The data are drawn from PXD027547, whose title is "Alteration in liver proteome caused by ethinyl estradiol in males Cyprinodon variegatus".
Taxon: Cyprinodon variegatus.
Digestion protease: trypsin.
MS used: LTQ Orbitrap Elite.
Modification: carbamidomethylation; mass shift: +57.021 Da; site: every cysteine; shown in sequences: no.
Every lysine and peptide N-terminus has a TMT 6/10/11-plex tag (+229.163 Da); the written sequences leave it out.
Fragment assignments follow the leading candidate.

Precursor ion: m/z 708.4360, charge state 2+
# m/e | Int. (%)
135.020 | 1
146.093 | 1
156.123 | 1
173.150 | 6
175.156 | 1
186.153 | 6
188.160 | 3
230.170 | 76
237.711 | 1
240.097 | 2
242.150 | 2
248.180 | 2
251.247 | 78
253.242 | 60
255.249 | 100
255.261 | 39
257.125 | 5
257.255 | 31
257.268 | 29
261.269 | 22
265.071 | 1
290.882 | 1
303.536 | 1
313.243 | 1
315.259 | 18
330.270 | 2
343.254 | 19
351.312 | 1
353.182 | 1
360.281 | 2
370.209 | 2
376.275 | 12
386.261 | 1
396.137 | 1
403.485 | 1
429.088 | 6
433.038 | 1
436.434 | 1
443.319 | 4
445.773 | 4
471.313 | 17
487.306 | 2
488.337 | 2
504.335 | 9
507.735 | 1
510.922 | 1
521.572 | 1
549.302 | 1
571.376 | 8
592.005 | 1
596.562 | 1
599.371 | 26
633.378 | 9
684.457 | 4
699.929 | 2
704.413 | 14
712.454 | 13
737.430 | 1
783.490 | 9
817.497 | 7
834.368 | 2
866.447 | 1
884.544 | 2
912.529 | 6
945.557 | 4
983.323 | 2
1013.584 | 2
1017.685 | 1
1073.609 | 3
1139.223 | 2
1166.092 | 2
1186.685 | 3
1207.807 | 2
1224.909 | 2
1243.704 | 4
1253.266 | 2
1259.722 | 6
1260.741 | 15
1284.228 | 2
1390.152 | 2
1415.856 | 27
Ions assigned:
whole tag: 230.170
p: 1415.856
b3: 599.371
b1: 343.254
a1: 315.259
b2: 471.313
y4: 704.413
b4: 712.454
y1: 376.275
b5: 783.490
y2: 504.335
y3: 633.378
a3: 571.376
y5: 817.497
b6: 912.529
a2: 443.319
a4: 684.457
y6: 945.557
y7: 1073.609
int QQL: 370.209
y2-NH3: 487.306
a6: 884.544
Shortlist:
1. LQQLAEQK 99%
Modified residues: only the fixed ones; Elemental formula: C57[13C]8H112N14[15N]2O18; Monoisotopic mass: 1414.8550 Da; Mass error: +1.8 ppm; Intensity explained: 38%; Bonds covered: 7 of 7; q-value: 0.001; Precursor neutral mass: 1414.857 Da; Order not shown by the fragments: none